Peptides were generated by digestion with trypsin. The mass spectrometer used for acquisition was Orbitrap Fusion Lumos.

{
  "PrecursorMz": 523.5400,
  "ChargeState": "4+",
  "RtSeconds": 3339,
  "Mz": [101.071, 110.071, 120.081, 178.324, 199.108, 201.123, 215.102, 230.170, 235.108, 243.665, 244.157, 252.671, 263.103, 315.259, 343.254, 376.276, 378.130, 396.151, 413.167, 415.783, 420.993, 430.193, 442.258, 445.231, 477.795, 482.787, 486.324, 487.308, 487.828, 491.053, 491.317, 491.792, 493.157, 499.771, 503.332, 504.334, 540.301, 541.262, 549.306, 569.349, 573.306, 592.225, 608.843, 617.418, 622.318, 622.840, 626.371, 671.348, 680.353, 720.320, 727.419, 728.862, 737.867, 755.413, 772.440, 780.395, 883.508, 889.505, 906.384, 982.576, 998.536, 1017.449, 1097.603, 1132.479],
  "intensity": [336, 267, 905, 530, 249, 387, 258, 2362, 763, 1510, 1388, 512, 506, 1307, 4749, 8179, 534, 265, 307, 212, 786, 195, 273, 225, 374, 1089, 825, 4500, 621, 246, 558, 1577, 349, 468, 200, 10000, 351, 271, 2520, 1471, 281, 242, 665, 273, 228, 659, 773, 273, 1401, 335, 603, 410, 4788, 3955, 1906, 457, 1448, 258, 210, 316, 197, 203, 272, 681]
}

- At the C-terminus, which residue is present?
  K, that is, lysine.

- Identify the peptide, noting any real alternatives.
    IPEGEK[+229.1629]VDFDDIQK[+229.1629] (prob. 99%)

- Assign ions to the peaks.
  y1 = 376.276, y2 = 504.334, y2^2+ = 252.671, y3 = 617.418, b6 = 883.508, b6^2+ = 442.258, b7 = 982.576, b7^2+ = 491.792, b8 = 1097.603, b8^2+ = 549.306, b9^2+ = 622.840, b10^2+ = 680.353, b11^2+ = 737.867, y2-H2O = 486.324, y2-NH3 = 487.308, y2-NH3^2+ = 244.157, b7-H2O^2+ = 482.787, b8-H2O^2+ = 540.301, b10-H2O^2+ = 671.348, b11-H2O^2+ = 728.862, VD internal = 215.102, DF-CO internal = 235.108, DF internal = 263.103, DFD internal = 378.130, PEGE internal = 413.167, DFDD internal = 493.157, Imm-Q = 101.071, Imm-F = 120.081, tag ion = 230.170

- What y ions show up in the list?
  y1, y2 and y3.

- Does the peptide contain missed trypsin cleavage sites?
  1: after K6.

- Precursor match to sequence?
  A theoretical m/z of 523.5398 puts the error at +0.4 ppm.